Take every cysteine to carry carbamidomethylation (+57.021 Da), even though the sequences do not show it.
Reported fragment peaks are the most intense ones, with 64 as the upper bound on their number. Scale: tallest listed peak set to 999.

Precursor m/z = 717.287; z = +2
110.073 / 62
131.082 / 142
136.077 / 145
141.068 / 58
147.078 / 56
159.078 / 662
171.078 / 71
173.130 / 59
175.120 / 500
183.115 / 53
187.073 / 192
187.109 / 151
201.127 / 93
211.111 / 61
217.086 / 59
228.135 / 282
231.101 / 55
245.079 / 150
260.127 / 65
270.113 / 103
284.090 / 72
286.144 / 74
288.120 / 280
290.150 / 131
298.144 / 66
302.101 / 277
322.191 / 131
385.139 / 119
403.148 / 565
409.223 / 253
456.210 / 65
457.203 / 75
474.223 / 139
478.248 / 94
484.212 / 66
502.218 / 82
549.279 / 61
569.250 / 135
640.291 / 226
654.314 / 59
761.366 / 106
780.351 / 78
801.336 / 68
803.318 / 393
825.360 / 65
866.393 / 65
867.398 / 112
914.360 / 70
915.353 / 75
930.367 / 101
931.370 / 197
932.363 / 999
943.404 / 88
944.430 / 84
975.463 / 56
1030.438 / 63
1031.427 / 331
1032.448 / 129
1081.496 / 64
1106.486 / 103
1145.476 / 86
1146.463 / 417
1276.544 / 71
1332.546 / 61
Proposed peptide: TGEDVEM(diox)ACSFR, probability 90%
Monoisotopic mass: 1432.5599 Da
Intensity explained: 65%
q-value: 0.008
Source protein: V-set and transmembrane domain-containing protein 2-like protein (VSTM2L, Q96N03)
Taxon: Homo sapiens
Neutral mass: 1432.559 Da
Order not fixed by the main ion series: T1-G2
Fragment ions: 131.082: a(2), 141.068: b(2)-H2O, 159.078: b(2), 175.120: y(1), 187.073: int(GE), 245.079: int(ED), 260.127: a(3), 270.113: b(3)-H2O, 284.090: int(GED-H2O), 288.120: b(3), 302.101: int(GED), 322.191: y(2), 385.139: b(4)-H2O, 403.148: b(4), 409.223: y(3), 474.223: a(5), 484.212: b(5)-H2O, 502.218: b(5), 569.250: y(4), 640.291: y(5), 803.318: y(6), 914.360: y(7)-H2O, 932.363: y(7), 1031.427: y(8), 1146.463: y(9)

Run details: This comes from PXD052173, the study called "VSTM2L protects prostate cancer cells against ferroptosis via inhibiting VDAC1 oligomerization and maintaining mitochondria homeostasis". Sample: Homo sapiens. Sample conditions: strain: LNCaP; material: cells; health: prostate cancer; genotype: overexpression of 3xFlag-VSTM2L; treatment: anti-Flag pull-down of VSTM2L; extract: anti-Flag immunoprecipitate, gel bands. Protease: trypsin. MS instrument: Q Exactive HF | fragmentation: HCD.